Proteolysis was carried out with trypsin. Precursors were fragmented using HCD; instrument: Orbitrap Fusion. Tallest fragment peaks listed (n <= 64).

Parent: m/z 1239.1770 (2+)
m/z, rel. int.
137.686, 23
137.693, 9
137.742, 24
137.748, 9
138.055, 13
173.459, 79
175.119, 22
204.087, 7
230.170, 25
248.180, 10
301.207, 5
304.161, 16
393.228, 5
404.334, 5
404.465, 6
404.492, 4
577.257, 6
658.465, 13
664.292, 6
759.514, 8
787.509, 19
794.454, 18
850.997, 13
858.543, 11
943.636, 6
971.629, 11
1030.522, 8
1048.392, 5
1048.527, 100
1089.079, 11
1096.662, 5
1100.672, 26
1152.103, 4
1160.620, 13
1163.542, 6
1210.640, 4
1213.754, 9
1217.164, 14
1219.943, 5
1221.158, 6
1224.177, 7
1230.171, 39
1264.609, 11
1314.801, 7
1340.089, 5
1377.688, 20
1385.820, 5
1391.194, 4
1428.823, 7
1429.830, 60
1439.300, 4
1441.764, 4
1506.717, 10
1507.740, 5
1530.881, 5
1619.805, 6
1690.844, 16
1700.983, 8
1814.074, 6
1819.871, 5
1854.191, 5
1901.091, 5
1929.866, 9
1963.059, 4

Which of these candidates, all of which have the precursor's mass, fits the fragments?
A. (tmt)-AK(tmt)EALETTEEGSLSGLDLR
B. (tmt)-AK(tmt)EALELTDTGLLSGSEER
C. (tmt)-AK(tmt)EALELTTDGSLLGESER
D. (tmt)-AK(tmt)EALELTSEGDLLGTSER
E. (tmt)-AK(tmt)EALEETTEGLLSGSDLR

Candidate B, (tmt)-AK(tmt)EALELTDTGLLSGSEER.

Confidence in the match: near certain
Explained peaks:
m/z 175.119: y1
m/z 230.170: intact tag
m/z 301.207: b1
m/z 304.161: y2
m/z 577.257: y5
m/z 658.465: b2
m/z 664.292: y6
m/z 759.514: a3
m/z 787.509: b3
m/z 794.454: b11^2+
m/z 850.997: b12^2+
m/z 858.543: b4
m/z 943.636: a5
m/z 971.629: b5
m/z 1030.522: y10-H2O
m/z 1048.527: y10
m/z 1089.079: y18^2+
m/z 1100.672: b6
m/z 1163.542: y11
m/z 1213.754: b7
m/z 1230.171: precursor-H2O^2+
m/z 1264.609: y12
m/z 1314.801: b8
m/z 1377.688: y13
m/z 1429.830: b9
m/z 1506.717: y14
m/z 1530.881: b10
m/z 1619.805: y15
m/z 1690.844: y16
m/z 1700.983: b12
m/z 1814.074: b13
m/z 1901.091: b14